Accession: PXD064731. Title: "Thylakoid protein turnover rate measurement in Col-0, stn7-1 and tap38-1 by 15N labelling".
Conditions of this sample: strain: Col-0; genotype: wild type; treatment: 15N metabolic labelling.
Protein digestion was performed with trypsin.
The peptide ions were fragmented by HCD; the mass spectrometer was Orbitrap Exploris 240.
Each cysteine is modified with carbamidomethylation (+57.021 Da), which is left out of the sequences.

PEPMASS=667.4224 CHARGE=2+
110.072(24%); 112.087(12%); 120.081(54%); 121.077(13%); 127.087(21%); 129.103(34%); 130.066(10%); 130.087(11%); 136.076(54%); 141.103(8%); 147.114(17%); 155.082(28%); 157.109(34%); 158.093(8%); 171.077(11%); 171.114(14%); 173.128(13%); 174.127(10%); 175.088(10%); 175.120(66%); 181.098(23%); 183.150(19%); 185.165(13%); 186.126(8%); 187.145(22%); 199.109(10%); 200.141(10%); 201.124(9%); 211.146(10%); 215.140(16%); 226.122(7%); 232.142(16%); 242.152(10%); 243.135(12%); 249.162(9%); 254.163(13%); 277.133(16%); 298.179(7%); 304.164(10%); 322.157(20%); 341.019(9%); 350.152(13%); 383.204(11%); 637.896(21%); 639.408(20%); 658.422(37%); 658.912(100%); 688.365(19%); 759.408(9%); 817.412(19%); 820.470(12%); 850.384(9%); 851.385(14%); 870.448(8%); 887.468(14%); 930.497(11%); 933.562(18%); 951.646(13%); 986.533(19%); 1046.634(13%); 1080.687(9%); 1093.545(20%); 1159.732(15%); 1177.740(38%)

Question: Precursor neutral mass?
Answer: M = (m/z − 1.00728) × 2 = 1332.830 Da.

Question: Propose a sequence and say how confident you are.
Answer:
* RPELAVPGLLLR, 99%

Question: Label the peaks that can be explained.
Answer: parent-17^2+ = 658.912, y1 = 175.120, y11 = 1177.740, parent-18^2+ = 658.422, y1-18 = 157.109, b9 = 933.562, b11 = 1159.732, b10 = 1046.634, y9 = 951.646, b2 = 254.163, imm R-17 = 112.087, b8 = 820.470, b3 = 383.204, y10 = 1080.687, y1-17 = 158.093

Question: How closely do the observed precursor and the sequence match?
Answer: Computed m/z 667.4194, giving +4.6 ppm error.

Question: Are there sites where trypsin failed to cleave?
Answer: The peptide contains none.